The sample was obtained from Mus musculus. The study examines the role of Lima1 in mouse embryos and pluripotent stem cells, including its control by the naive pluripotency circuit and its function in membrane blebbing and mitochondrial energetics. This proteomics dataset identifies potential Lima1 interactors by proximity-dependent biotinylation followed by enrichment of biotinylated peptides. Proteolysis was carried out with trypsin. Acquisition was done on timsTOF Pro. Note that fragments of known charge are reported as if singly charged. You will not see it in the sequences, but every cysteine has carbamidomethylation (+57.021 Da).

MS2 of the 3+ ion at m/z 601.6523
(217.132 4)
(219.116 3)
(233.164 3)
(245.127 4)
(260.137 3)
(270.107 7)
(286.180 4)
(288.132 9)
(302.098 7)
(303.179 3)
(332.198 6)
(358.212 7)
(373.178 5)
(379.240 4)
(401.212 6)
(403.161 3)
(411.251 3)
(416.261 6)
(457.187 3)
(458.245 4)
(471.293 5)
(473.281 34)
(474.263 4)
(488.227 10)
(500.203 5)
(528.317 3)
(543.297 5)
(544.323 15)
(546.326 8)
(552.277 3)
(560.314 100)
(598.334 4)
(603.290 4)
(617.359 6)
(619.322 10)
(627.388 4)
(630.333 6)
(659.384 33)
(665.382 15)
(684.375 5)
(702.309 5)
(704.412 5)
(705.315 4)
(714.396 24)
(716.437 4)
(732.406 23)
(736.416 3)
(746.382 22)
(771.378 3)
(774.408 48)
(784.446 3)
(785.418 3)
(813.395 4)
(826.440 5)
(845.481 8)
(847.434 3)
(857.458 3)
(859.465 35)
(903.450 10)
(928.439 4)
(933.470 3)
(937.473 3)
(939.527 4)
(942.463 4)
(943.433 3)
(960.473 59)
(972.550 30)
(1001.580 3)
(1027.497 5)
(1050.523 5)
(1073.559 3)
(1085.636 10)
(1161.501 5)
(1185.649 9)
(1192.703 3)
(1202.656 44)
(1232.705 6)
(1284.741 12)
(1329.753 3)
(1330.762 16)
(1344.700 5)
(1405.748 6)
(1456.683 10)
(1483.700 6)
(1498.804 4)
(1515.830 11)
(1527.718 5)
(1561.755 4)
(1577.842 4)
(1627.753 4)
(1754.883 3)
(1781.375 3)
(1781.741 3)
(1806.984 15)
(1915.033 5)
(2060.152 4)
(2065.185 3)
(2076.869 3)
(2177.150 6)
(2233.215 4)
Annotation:
- y4, 544.323
- y6 +SD, 746.382
- y7 +I, 859.465
- y8 +I, 972.550
- y9 +L, 1085.636
- y10 +F, 1232.705
- y11 +P, 1329.753
- y11++, 665.382
- y12 +W, 1515.830
- y12-NH3, 1498.804
- y14-H2O++, 857.458
- b3-H2O, 270.107
- b7-H2O, 813.395
Best match: ASEWPFLIISDHFLK (99%)
Modified residues: none
Intensity explained: 18%
Backbone bonds with an ion: 8 of 14
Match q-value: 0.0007
Protein match: Ataxin-10 (Atxn10, P28658)
Taxon: Mus musculus
Order taken from the database: A1-E3, S10-D11, H12-K15